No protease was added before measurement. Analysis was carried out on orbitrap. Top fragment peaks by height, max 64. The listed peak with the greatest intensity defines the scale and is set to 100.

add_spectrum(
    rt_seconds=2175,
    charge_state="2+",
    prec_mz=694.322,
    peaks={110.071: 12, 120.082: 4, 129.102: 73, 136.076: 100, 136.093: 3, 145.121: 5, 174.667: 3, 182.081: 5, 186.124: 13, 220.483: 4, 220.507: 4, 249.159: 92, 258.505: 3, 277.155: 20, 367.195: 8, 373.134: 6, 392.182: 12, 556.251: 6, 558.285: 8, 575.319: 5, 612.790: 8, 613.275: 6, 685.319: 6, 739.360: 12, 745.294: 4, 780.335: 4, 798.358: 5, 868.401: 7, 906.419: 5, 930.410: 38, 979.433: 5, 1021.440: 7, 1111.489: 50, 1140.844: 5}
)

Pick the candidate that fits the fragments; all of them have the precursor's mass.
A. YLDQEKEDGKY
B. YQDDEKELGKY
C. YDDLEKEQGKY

A, YLDQEKEDGKY.

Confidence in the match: 0.99
Ions assigned:
136.08,imm Y
249.16,a2
1111.49,y9
277.16,b2
186.12,internal-GK
392.18,b3
739.36,y6
367.20,y3
612.79,y10++
868.40,y7
1021.44,b8
685.32,prec-H2O++
556.25,y9++
373.13,internal-DQE
979.43,y8-NH3
906.42,b7
182.08,y1